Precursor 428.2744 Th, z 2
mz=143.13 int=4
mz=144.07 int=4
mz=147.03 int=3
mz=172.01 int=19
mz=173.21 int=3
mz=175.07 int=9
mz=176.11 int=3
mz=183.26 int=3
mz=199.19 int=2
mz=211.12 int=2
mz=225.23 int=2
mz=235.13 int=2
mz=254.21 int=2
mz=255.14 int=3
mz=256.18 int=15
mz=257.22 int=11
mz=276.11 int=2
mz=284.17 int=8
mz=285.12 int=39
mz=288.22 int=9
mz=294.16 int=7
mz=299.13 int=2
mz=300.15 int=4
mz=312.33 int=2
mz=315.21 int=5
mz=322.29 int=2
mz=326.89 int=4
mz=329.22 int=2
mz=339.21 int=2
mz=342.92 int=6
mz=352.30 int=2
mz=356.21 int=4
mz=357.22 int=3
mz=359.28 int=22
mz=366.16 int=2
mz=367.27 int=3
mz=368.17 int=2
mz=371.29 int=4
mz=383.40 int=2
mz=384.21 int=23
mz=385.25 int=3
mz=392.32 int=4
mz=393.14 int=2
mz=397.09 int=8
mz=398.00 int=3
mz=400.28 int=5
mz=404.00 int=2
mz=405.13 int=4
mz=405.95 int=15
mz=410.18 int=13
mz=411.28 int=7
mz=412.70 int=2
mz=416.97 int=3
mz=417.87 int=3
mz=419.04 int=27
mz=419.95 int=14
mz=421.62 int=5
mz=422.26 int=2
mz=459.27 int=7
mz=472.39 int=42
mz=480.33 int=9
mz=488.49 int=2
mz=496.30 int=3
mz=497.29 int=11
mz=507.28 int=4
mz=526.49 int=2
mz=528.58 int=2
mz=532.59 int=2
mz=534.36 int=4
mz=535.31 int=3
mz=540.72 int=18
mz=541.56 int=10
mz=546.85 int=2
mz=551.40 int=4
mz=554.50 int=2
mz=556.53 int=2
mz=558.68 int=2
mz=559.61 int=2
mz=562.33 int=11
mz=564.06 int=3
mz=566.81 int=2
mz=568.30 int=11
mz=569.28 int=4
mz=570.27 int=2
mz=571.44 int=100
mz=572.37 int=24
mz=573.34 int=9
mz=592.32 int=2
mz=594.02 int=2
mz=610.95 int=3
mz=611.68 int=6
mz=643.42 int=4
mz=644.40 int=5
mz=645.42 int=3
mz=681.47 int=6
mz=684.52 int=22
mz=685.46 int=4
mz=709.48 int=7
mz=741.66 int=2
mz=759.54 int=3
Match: (+57.02)-GGIVLAIR (85%)
Modified residues: carbamidomethylation on the N-terminus
Chemical formula: C38H70N12O10
Intensity explained: 48%
Cleavages seen: 6 of 7
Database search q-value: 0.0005
From protein: Signal recognition particle receptor FtsY (ftsY, P51835)
Position in protein: 281-288
Observed mass: 854.534 Da
Stretches of unproven order: G1-G2
Annotation: 172.01: b2; 175.07: y1; 285.12: b3; 288.22: y2; 359.28: y3; 366.16: b4-H2O; 384.21: b4; 385.25: b4 13C; 472.39: y4; 497.29: b5; 568.30: b6; 569.28: b6 13C; 571.44: y5; 572.37: y5 13C; 681.47: b7; 684.52: y6; 685.46: y6 13C

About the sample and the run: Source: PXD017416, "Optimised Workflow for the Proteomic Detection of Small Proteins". organism=Bacillus subtilis subsp. subtilis str. 168. Sample details: strain: 168 trp+; material: cells; extract: trypsin digest; method: LTQ Orbitrap Elite, CID. Enzyme used for proteolysis: trypsin. These are CID spectra. Low-resolution MS/MS; allow 0.5 m/z on fragment masses.